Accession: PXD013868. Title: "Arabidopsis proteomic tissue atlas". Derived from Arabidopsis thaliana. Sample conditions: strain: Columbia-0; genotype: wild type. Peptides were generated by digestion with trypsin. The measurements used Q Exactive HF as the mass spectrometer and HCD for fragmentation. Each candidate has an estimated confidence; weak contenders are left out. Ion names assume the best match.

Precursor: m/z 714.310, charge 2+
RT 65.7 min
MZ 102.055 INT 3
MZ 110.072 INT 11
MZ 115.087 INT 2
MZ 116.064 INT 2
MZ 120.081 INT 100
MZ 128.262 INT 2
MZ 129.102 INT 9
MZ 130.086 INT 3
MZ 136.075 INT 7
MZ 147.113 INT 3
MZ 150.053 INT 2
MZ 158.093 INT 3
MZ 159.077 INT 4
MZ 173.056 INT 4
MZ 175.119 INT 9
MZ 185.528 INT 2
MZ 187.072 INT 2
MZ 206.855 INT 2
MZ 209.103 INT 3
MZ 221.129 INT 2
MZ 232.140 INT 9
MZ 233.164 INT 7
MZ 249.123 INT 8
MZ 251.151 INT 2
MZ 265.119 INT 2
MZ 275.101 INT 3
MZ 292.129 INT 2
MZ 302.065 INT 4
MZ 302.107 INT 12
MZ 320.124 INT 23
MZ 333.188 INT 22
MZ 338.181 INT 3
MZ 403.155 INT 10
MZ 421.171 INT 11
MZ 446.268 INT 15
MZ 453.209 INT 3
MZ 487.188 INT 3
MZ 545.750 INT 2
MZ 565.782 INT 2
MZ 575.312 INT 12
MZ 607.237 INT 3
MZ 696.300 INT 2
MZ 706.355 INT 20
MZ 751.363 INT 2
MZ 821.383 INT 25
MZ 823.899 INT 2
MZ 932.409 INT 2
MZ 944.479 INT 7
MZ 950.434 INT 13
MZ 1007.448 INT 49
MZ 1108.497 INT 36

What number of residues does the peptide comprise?
The peptide is 13 residues long.

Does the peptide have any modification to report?
No reportable modification.

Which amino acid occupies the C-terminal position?
The residue is arginine (R).

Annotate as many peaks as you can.
y1 +R 175.119
y2 +G 232.140
y3 +T 333.188
y4 +I 446.268
y5 +E 575.312
y6 +M 706.355
y7 +D 821.383
y8 +E 950.434
y9 +G 1007.448
y10 +T 1108.497
b2 +DG 173.056
b3 +F 320.124
b4 +T 421.171
b6 +GE 607.237
y1-NH3 158.093
y8-H2O 932.409
y10-H2O++ 545.750
a3 292.129
int(TG) 159.077
int(GE) 187.072
int(FT-CO) 221.129
int(FT) 249.123
imm E 102.055
imm F 120.081

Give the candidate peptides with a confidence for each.
DGFTGEDMEITGR (confidence 0.99)

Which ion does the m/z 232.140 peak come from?
The ion y2 gives the peak at m/z 232.140; it corresponds to the last 2 residues (GR), charge 1+.